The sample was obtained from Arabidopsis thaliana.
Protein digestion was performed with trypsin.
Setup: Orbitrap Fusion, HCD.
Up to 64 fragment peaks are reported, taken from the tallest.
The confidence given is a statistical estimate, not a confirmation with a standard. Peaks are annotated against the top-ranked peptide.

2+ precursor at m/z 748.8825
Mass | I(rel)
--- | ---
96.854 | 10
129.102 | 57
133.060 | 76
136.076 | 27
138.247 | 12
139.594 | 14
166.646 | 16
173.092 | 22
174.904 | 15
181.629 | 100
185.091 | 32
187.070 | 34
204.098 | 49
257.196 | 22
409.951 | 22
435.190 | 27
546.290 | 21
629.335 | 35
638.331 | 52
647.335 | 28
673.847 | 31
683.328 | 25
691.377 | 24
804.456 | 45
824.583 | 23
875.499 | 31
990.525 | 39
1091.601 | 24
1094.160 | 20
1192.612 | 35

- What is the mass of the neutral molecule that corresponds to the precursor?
  It comes to 1495.750 Da, via (m/z − 1.00728) × 2.

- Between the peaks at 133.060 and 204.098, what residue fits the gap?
  The separation is 71.038, consistent with alanine (A) at residue mass 71.037.

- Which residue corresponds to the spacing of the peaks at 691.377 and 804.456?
  The gap is 113.079, which matches leucine or isoleucine (L/I), residue mass 113.084.

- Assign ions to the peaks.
  133.060 y1, 136.076 imm. Y, 173.092 int(TA), 185.091 int(PS), 187.070 y2-17, 204.098 y2, 257.196 b2, 435.190 int(PSSY), 546.290 b10^2, 638.331 b12-18^2, 647.335 b12^2, 673.847 b13-18^2, 691.377 b6, 804.456 b7, 875.499 b8, 990.525 b9, 1192.612 b11

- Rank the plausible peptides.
    KKPSSYIADTTTAN (very high, 99%)

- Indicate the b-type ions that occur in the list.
  b2, b6, b7, b8, b9, b10, b11 and b12.

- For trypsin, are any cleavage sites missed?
  1 left uncut: after K1.

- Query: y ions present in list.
  y1 and y2.

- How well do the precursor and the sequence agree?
  Computed m/z 748.8832, giving -0.9 ppm error.